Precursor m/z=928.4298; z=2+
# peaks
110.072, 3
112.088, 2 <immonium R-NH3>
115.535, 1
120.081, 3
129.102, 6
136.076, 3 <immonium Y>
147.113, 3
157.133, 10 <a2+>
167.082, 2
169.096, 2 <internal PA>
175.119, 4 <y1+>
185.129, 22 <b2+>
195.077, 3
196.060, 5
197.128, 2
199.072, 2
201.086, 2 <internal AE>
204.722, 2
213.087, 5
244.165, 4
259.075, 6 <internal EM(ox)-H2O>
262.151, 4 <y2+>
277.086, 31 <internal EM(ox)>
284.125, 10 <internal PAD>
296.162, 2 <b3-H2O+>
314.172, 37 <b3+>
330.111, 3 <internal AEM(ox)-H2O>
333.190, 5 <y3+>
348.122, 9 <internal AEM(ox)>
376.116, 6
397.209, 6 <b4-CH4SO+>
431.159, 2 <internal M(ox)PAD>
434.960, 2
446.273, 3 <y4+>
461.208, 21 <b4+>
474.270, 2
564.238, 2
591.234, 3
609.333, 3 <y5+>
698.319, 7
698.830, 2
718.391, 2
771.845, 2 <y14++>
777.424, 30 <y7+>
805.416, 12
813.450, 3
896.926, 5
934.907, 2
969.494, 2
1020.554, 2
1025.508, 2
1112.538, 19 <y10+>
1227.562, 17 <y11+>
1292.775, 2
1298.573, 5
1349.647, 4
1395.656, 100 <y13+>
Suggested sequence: LAEM(ox)PADS(fo)GYPAYLASR
Estimated confidence: tentative
Neutral mass: 1854.845 Da

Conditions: The biological source of the sample is Brachypodium distachyon. Conditions of this sample: material: leaf; health: healthy; extract: co-immunoprecipitation eluate, in-gel trypsin digest. Proteins were subjected to digestion with trypsin. Tandem mass spectra were obtained on Q Exactive HF. The peak lists were processed by MaxQuant, which moves fragments of known charge to their 1+ m/z.